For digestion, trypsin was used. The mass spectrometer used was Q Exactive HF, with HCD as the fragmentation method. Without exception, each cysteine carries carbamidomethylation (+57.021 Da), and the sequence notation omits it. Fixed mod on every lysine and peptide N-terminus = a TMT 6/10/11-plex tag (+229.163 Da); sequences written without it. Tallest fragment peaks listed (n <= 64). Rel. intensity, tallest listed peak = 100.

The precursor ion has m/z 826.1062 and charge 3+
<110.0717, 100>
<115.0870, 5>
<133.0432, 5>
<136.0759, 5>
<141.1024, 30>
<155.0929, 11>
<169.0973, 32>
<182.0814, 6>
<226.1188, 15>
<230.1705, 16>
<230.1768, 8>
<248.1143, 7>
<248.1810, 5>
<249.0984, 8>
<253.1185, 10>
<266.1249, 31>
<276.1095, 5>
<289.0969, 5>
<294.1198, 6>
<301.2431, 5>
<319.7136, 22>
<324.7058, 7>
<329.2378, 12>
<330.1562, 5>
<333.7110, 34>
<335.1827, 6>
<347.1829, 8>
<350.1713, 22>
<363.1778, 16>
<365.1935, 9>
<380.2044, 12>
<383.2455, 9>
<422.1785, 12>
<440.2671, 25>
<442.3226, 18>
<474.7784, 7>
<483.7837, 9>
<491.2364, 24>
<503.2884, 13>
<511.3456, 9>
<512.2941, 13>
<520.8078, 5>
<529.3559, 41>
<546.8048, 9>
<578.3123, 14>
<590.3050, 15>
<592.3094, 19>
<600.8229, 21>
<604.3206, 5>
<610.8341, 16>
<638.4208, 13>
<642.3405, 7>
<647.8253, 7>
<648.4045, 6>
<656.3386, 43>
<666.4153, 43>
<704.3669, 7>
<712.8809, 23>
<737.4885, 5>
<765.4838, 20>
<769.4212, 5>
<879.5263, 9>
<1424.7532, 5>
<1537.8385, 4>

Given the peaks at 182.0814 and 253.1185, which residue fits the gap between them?
Observed 71.0371, residue mass 71.0371, matched to alanine (A).

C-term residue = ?
Tyrosine, Y.

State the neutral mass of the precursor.
2475.297 Da, from (m/z − 1.00728) × 3.

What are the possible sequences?
VLSHVNSGCQLLPQHQVPAY
Certainty: 99%
Next best: none found

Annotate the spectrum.
y1 182.08; y2 253.12; y3 350.17; b1 329.24; b2 442.32; b3 529.36; b4 666.42; b4^2 333.71; b5 765.48; b5^2 383.25; b6 879.53; b6^2 440.27; b7^2 483.78; b8^2 512.29; b9^2 592.31; b10^2 656.34; b11 1424.75; b11^2 712.88; b12 1537.84; b12^2 769.42; b3-18 511.35; b4-18 648.40; b4-18^2 324.71; b7-18^2 474.78; b8-18^2 503.29; b10-17^2 647.83; b11-17^2 704.37; a1 301.24; a4 638.42; a5 737.49; int. PA-28 141.10; int. PA 169.10; int. PQ 226.12; int. QH 266.12; int. CQ 289.10; int. PQH 363.18; int. HQV 365.19; int. PQHQ 491.24; int. PQHQV 590.31; immonium H 110.07; immonium C(cam) 133.04; immonium Y 136.08; cleaved tag 230.17

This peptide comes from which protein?
Transcription factor JunD (JUND, P17535), residues 328 to 347.

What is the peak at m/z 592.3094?
Ion b9^2 is the peak at m/z 592.3094: the first 9 residues (VLSHVNSGC), charge 2+.